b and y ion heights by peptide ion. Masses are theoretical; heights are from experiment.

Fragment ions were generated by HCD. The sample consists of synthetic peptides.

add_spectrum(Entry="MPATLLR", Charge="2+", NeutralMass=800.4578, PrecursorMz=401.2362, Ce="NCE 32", peakList=[(670.425, 454, "y6"), (573.372, 417, "y5"), (502.335, 245, "y4"), (401.287, 999, "y3"), (335.716, 248, "y6^2+"), (300.138, 20, "b3"), (288.203, 72, "y2"), (229.101, 13, "b2"), (175.119, 338, "y1")])

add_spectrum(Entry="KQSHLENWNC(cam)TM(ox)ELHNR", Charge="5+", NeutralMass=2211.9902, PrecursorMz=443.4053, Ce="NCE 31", peakList=[(916.431, 32, "y7"), (837.421, 124, "b7"), (815.383, 95, "y6"), (723.378, 103, "b6"), (668.347, 535, "y5"), (595.756, 65, "y9^2+"), (594.336, 85, "b5"), (569.275, 96, "b9^2+"), (539.305, 526, "y4"), (538.734, 219, "y8^2+"), (512.254, 153, "b8^2+"), (481.252, 419, "b4"), (458.719, 346, "y7^2+"), (426.221, 999, "y3"), (419.214, 749, "b7^2+"), (408.195, 597, "y6^2+"), (397.506, 36, "y9^3+"), (362.193, 280, "b6^2+"), (359.492, 47, "y8^3+"), (334.677, 121, "y5^2+"), (297.672, 89, "b5^2+"), (289.162, 585, "y2"), (270.156, 210, "y4^2+"), (257.161, 45, "b2"), (241.130, 117, "b4^2+"), (213.614, 184, "y3^2+"), (175.119, 578, "y1")])

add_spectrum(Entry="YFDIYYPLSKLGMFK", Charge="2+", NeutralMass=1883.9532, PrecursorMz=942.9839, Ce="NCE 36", peakList=[(1346.718, 79, "y11"), (1183.654, 166, "y10"), (1020.591, 573, "y9"), (923.538, 72, "y8"), (810.454, 178, "y7"), (723.422, 100, "y6"), (595.327, 196, "y5"), (539.250, 73, "b4"), (510.799, 31, "y9^2+"), (482.243, 157, "y4"), (426.166, 999, "b3"), (311.139, 259, "b2"), (294.181, 108, "y2"), (147.113, 69, "y1")])

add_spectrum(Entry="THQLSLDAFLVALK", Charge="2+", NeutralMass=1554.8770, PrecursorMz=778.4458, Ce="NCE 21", peakList=[(1409.779, 36, "b13"), (1317.778, 844, "y12"), (1296.695, 66, "b12"), (1225.658, 118, "b11"), (1189.719, 472, "y11"), (1126.589, 61, "b10"), (1076.635, 446, "y10"), (1013.505, 54, "b9"), (989.603, 147, "y9"), (876.519, 153, "y8"), (866.437, 27, "b8"), (795.400, 70, "b7"), (761.492, 85, "y7"), (727.922, 206, "y13^2+"), (705.393, 38, "b13^2+"), (690.455, 37, "y6"), (680.373, 77, "b6"), (659.392, 67, "y12^2+"), (648.851, 116, "b12^2+"), (613.332, 71, "b11^2+"), (567.289, 91, "b5"), (563.798, 54, "b10^2+"), (543.386, 40, "y5"), (480.257, 314, "b4"), (430.302, 59, "y4"), (367.172, 418, "b3"), (331.234, 157, "y3"), (260.197, 47, "y2"), (239.114, 999, "b2"), (147.113, 50, "y1")])

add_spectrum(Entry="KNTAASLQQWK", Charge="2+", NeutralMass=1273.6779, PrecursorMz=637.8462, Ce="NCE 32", peakList=[(1146.590, 809, "y10"), (1128.580, 141, "b10"), (1032.547, 999, "y9"), (942.500, 327, "b9"), (931.500, 559, "y8"), (860.462, 673, "y7"), (814.442, 199, "b8"), (789.425, 597, "y6"), (702.393, 225, "y5"), (686.383, 192, "b7"), (589.309, 303, "y4"), (573.299, 142, "b6"), (564.793, 71, "b10^2+"), (486.267, 161, "b5"), (461.251, 287, "y3"), (415.230, 93, "b4"), (407.725, 35, "b8^2+"), (344.193, 164, "b3"), (343.695, 21, "b7^2+"), (333.192, 602, "y2"), (243.145, 396, "b2"), (147.113, 406, "y1")])